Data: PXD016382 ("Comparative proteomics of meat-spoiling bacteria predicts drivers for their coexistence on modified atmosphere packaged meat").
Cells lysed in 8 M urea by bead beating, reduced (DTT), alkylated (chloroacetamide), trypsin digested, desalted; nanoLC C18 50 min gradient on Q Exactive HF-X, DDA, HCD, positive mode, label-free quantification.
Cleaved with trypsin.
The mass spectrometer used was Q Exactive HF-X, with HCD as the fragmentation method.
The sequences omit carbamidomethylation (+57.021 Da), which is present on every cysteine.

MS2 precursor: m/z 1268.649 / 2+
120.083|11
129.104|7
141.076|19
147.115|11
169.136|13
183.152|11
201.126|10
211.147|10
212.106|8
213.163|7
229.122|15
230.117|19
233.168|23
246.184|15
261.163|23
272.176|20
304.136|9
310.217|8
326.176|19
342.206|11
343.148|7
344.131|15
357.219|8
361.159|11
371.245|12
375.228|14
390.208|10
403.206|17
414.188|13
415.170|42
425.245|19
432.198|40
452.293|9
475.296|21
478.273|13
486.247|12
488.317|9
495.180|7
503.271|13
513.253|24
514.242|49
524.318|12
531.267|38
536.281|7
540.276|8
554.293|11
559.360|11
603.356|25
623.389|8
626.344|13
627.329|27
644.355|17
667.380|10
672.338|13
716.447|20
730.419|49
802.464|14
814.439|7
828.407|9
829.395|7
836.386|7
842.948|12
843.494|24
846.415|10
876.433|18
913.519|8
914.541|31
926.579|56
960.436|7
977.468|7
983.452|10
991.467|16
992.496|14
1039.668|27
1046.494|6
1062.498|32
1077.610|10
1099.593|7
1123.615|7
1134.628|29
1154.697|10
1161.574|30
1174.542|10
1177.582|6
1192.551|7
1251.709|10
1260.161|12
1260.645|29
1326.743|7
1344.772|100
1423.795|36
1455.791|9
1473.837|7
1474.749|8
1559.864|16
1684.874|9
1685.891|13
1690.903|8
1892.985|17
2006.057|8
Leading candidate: QTMAVISDMSQPLGYAIGNALEVK
Probability: 90%
Modified residues: none
Share of listed intensity explained: 50%
Backbone bonds with an ion: 16 of 23
Ion assignments: 129.104 y(1)-H2O, 147.115 y(1), 183.152 PL-CO internal, 201.126 IS internal, 211.147 PL internal, 212.106 b(2)-H2O, 213.163 VI internal, 229.122 EV internal, 230.117 b(2), 246.184 y(2), 304.136 TMA internal, 342.206 LEV internal, 343.148 b(3)-H2O, 344.131 b(3)-NH3, 357.219 y(3)-H2O, 361.159 b(3), 375.228 y(3), 403.206 TMAV internal, 414.188 b(4)-H2O, 415.170 b(4)-NH3, 432.198 b(4), 488.317 y(4), 503.271 a(5), 513.253 b(5)-H2O, 514.242 b(5)-NH3, 531.267 b(5), 626.344 b(6)-H2O, 627.329 b(6)-NH3, 644.355 b(6), 730.419 y(7), 828.407 b(8)-H2O, 829.395 b(8)-NH3, 846.415 b(8), 914.541 y(9), 960.436 b(9)-NH3, 1077.610 y(10), 1134.628 y(11), 1174.542 b(11)-H2O, 1192.551 b(11), 1344.772 y(13), 1559.864 y(15), 1690.903 y(16), 1892.985 y(18), 2006.057 y(19)